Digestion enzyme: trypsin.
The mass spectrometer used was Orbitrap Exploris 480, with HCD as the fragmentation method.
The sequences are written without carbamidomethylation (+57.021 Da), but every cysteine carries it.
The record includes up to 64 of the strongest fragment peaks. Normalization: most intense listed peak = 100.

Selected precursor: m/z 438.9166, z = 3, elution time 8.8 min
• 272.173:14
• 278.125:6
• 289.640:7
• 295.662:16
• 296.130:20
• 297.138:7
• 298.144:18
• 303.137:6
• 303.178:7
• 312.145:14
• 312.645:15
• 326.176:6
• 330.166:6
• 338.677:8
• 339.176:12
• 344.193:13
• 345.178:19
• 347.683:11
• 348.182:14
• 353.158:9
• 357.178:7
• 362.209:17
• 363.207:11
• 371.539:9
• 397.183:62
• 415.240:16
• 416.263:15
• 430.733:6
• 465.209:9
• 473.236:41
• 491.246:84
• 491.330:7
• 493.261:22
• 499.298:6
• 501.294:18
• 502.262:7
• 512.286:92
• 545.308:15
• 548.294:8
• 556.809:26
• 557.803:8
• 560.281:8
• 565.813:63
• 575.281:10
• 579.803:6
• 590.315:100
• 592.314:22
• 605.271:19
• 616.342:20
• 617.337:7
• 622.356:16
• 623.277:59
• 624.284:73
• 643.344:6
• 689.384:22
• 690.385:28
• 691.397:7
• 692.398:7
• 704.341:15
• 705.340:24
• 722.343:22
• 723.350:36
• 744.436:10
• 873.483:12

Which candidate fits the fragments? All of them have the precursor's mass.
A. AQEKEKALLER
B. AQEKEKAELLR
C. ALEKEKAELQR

Choose C, ALEKEKAELQR. The number of matched b and y ions is 1 for A, 1 for B and 9 for C.

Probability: 99%
Identified fragments:
303.178,y(2)
416.263,y(3)
545.308,y(4)
616.342,y(5)
744.436,y(6)
873.483,y(7)
501.294,y(8)(2+)
565.813,y(9)(2+)
622.356,y(10)(2+)
415.240,y(10)(3+)
556.809,y(9)-18(2+)